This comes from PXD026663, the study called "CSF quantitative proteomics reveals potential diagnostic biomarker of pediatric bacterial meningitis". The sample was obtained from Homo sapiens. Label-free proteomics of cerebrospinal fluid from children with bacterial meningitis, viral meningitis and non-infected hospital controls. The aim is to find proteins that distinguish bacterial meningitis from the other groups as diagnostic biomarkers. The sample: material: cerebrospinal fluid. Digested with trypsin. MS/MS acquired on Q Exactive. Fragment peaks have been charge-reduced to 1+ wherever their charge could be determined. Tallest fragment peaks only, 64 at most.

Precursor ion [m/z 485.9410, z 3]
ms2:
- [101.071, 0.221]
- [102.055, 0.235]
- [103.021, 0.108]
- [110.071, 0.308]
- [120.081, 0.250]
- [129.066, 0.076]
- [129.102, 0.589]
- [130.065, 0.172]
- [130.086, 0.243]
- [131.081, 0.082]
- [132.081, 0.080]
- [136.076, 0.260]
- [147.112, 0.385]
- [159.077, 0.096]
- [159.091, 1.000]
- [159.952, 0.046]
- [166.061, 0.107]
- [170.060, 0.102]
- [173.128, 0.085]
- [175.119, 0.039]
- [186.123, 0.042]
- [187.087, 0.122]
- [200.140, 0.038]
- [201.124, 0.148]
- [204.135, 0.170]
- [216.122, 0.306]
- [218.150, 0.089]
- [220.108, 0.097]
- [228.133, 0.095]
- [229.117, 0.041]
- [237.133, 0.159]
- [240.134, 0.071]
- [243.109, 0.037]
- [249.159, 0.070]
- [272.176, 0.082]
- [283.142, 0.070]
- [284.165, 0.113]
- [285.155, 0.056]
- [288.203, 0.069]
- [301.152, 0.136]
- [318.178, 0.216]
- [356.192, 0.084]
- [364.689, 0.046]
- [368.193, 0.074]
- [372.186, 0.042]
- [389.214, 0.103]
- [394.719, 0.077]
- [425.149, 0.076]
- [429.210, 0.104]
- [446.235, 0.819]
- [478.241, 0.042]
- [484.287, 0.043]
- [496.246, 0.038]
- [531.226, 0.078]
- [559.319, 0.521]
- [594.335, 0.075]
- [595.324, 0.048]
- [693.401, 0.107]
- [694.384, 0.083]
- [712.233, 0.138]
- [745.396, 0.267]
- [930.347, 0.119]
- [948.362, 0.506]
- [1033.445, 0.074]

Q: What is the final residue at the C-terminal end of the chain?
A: That is lysine (K).

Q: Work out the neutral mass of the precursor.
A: 1454.801 Da; that is (m/z − 1.00728) times 3.

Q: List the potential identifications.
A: QKAGVQVWLGANGK, very high, 99%

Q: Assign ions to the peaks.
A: a1 = 101.07; b2-H2O^2 = 120.08; int AG = 129.07; y1-H2O = 129.10; y1-NH3 = 130.09; y1 = 147.11; immonium W = 159.09; y2-H2O = 186.12; int KA = 200.14; y2 = 204.14; int VQ = 228.13; b2-NH3 = 240.13; int GAN = 243.11; int GVQ = 285.16; y3-NH3 = 301.15; y3 = 318.18; int AGVQ = 356.19; y7-NH3^2 = 364.69; b4-NH3 = 368.19; y4-NH3 = 372.19; y4 = 389.21; y5-NH3 = 429.21; y5 = 446.24; b5 = 484.29; y6 = 559.32; b6-H2O = 594.34; b6-NH3 = 595.32; b7-H2O = 693.40; b7-NH3 = 694.38; y7 = 745.40

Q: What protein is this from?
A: IgGFc-binding protein (FCGBP, Q9Y6R7), residues 5342 to 5355.

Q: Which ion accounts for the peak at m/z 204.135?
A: The peak at m/z 204.135 is y2: the last 2 residues (GK), charge 1+.